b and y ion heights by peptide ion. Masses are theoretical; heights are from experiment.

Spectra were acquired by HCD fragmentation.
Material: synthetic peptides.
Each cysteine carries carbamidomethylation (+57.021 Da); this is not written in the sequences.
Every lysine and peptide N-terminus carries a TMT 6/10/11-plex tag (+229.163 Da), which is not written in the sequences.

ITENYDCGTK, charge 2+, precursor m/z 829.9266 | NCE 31
343.254 72 b1+
376.276 26 y1+
444.302 24 b2+
477.323 10 y2+
534.345 18 y3+
573.345 30 b3+
687.387 19 b4+
694.376 100 y4+
809.402 32 y5+
850.451 16 b5+
965.478 75 b6+
972.466 17 y6+
1086.509 25 y7+
1125.508 8 b7+
1182.530 2 b8+
1215.551 15 y8+
1283.578 12 b9+
1316.599 64 y9+

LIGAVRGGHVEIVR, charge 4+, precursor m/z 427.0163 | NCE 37
175.119 29 y1+
274.187 14 y2+
308.195 2 y5++
343.254 17 b1+
364.228 12 b9+++
376.724 2 y6++
387.271 45 y3+
397.250 2 b10+++
420.287 5 b6++
433.746 2 y8++
440.265 5 b11+++
448.798 3 b7++
456.338 5 b2+
477.308 56 b8++
513.360 9 b3+
516.314 70 y4+
545.838 100 b9++
561.331 1 y10++
584.397 7 b4+
595.372 2 b10++
596.849 1 y11++
615.382 13 y5+
625.360 9 y12++
659.893 4 b11++
681.902 6 y13++
683.465 2 b5+
866.484 1 y8+
953.609 3 b8+

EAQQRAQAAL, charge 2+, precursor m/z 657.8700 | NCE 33
132.102 4 y1+
203.139 8 y2+
274.176 4 y3+
359.213 36 b1+
402.235 4 y4+
421.738 23 b5++
430.250 16 b2+
457.256 16 b6++
521.286 30 b7++
556.804 45 b8++
558.308 14 b3+
592.323 100 b9++
629.373 8 y6+
686.367 12 b4+
757.432 7 y7+
885.490 11 y8+
956.527 28 y9+

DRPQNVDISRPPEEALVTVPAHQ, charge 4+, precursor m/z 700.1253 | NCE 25
284.135 33 y2+
452.225 67 y4+
749.736 67 b18+++
782.759 100 b19+++
838.789 100 b21+++

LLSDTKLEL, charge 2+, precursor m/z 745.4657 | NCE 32
343.254 58 b1+
456.338 32 b2+
543.370 9 b3+
558.855 30 b6++
615.397 41 b7++
658.397 53 b4+
679.918 100 b8++
731.486 7 y4+
759.445 5 b5+
832.534 36 y5+
947.561 5 y6+
1034.593 19 y7+
1147.677 23 y8+

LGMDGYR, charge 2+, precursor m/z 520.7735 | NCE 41
175.119 56 y1+
338.182 3 y2+
343.254 14 b1+
395.204 100 y3+
400.276 20 b2+
510.231 3 y4+
531.316 15 b3+
641.271 2 y5+
646.343 50 b4+
698.293 13 y6+
703.365 29 b5+

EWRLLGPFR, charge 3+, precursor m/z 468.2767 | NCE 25
175.119 25 y1+
210.124 2 y3++
238.634 3 y4++
351.200 29 b3++
359.213 46 b1+
407.742 4 b4++
419.240 6 y3+
429.769 2 y7++
464.284 8 b5++
476.262 28 y4+
492.795 22 b6++
522.809 100 y8++
541.321 6 b7++
545.292 3 b2+
589.346 12 y5+
614.856 38 b8++
702.430 13 y6+

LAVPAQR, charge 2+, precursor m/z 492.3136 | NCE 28
175.119 51 y1+
303.178 2 y2+
343.254 31 b1+
414.291 24 b2+
471.267 21 y4+
513.360 100 b3+
570.336 11 y5+
610.413 1 b4+
641.373 35 y6+
681.450 25 b5+
809.508 19 b6+

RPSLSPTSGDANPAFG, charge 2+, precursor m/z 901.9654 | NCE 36
223.108 21 y2+
294.145 4 y3+
386.271 15 b1+
391.198 20 y4+
528.306 3 b8++
556.817 3 b9++
614.330 89 b10++
649.849 31 b11++
683.440 3 b4+
706.870 100 b12++
755.397 18 b13++
770.472 6 b5+
790.915 12 b14++
864.449 1 b15++
968.573 2 b7+
1112.626 1 b9+
1227.653 18 b10+
1298.690 5 b11+
1412.733 19 b12+

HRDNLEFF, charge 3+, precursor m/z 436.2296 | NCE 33
166.086 32 y1+
313.155 4 y2+
319.682 8 b3++
367.229 1 b1+
376.704 19 b4++
433.246 13 b5++
497.767 100 b6++
571.301 14 b7++
865.484 1 b5+
994.527 6 b6+